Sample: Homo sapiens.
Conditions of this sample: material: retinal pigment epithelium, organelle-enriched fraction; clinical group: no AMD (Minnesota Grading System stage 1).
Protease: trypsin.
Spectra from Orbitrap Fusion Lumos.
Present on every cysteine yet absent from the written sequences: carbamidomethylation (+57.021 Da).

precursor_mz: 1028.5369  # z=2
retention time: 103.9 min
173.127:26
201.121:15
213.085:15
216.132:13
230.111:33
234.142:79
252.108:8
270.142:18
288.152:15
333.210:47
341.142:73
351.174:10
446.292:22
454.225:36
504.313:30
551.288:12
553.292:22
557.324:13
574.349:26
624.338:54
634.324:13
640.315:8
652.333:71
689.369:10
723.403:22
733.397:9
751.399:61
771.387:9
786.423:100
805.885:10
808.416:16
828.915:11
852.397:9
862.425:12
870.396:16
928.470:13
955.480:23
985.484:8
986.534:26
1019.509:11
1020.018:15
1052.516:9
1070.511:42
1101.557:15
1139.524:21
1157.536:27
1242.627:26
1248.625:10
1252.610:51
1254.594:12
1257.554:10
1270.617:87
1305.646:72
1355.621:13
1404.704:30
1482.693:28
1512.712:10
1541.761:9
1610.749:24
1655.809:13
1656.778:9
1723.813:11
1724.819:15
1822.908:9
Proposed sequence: SLSLGGHVGFDSLPDQLVSK
Probability correct: 0.99
PTMs: none | Chemical formula: C91H146N24O30 | Monoisotopic mass: 2055.0637 Da | Precursor error: -2.1 ppm | Explained intensity: 89% | Backbone bonds with an ion: 17 of 19 | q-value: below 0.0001 | From protein: Septin-8 (SEPTIN8, Q92599) | Protein positions: 18-37 | Protein's organism: Homo sapiens | Measured neutral mass: 2055.059 Da | Order not shown by the fragments: S1-L2
Ion assignments: a2 (173.13); b2 (201.12); PD internal (213.09); y2-H2O (216.13); y2 (234.14); GGH internal (252.11); b3-H2O (270.14); b3 (288.15); y3 (333.21); PDQ internal (341.14); GGHV internal (351.17); y4 (446.29); LPDQ internal (454.23); y10²⁺ (551.29); PDQLV internal (553.29); y5-NH3 (557.32); y5 (574.35); a7 (624.34); b7-H2O (634.32); b7 (652.33); y6 (689.37); a8 (723.40); b8-H2O (733.40); b8 (751.40); y14²⁺ (771.39); y7 (786.42); b16²⁺ (805.89); b9 (808.42); b17²⁺ (862.43); y18²⁺ (928.47); b19²⁺ (955.48); y9 (986.53); p-H2O²⁺ (1019.51); p-NH3²⁺ (1020.02); b11-H2O (1052.52); b11 (1070.51); y10 (1101.56); b12-H2O (1139.52); b12 (1157.54); a13 (1242.63); y11 (1248.63); b13-H2O (1252.61); b13 (1270.62); y12 (1305.65); y13 (1404.70); b15 (1482.69); y14 (1541.76); b16 (1610.75); y16 (1655.81); b17 (1723.81); b17 isotope (1724.82); b18 (1822.91)